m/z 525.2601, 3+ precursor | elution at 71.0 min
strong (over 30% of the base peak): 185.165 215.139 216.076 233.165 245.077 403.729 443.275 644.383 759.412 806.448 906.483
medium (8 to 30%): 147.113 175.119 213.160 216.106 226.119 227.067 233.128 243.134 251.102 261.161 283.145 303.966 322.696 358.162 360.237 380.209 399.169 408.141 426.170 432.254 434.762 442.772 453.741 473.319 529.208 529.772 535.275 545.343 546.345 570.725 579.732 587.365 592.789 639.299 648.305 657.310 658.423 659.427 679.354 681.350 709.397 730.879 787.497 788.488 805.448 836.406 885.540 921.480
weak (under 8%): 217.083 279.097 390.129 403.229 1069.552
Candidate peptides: {"FLEDYFDGNLK(cam)R": "90%"}
Mods: carbamidomethylation on K11
Error: +0.8 ppm
Share of listed intensity explained: 41%
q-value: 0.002
Organism: Bos taurus
Measured neutral mass: 1572.758 Da
Residues whose order the peaks leave open: F1-L2
Peak assignments:
ion	m/z
y1	175.119
y2	360.237
y3	473.319
y4	587.365
y5	644.383
y5^2+	322.696
y6	759.412
y6^2+	380.209
y7	906.483
y7^2+	453.741
y8	1069.552
y8^2+	535.275
y9^2+	592.789
y10^2+	657.310
b2	261.161
y10-H2O^2+	648.305
a2	233.165
int(LED)	358.162
int(EDY-H2O)	390.129
int(EDY)	408.141

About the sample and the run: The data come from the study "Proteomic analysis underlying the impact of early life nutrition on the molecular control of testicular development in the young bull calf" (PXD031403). The sample was taken from Bos taurus. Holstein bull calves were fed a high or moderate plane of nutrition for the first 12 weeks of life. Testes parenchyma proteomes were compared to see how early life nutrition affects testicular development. Experimental condition: material: testes parenchyma. The digesting enzyme was trypsin. Tandem mass spectra were obtained on Q Exactive by means of HCD fragmentation.